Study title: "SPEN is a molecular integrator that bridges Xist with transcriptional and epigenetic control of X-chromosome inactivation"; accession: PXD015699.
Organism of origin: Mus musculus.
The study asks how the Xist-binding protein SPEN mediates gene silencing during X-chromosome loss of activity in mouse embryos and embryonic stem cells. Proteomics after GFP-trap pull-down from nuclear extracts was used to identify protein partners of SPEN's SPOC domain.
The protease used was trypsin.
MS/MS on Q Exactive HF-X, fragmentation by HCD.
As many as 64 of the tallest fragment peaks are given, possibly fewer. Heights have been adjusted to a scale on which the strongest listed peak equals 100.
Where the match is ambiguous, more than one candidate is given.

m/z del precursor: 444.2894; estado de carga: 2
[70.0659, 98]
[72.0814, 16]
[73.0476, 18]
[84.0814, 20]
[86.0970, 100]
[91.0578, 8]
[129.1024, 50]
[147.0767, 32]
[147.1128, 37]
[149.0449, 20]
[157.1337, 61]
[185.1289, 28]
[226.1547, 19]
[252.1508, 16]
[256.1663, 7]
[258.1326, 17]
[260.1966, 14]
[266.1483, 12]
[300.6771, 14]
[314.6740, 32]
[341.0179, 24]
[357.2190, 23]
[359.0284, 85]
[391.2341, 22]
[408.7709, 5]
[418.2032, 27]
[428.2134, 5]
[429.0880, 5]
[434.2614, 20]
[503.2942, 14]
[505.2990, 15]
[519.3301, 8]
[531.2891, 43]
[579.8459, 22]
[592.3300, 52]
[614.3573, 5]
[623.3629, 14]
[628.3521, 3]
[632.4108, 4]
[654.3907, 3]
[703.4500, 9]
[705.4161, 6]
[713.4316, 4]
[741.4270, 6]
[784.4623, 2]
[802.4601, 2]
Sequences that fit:
- ALAIKPKF, probability 98%
Elemental formula: C44H74N10O9
Theoretical neutral mass: 886.5640 Da
Precursor mass error: +0.3 ppm
Matched intensity: 35%
Cleavages seen: 5 of 7
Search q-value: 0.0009
From protein: Armadillo repeat-containing protein 10 (Armc10, Q9D0L7)
Location: 299-306
Species: Mus musculus
Observed mass: 886.564 Da
Labelled peaks: y3 (391.2341); y4 (519.3301); y5 (632.4108); y6 (703.4500); y7(2+) (408.7709); b2 (185.1289); b3 (256.1663); a2 (157.1337); P immonium (70.0659); K-NH3 immonium (84.0814); L/I immonium (86.0970)
Likely also present: SSSRLPLSASSLK/3 at m/z 444.92, with y1 (147.1128); y2 (260.1966); b4 (418.2032); y4 (434.2614); y5 (505.2990); b5 (531.2891); y6 (592.3300); y7 (705.4161); b7 (741.4270)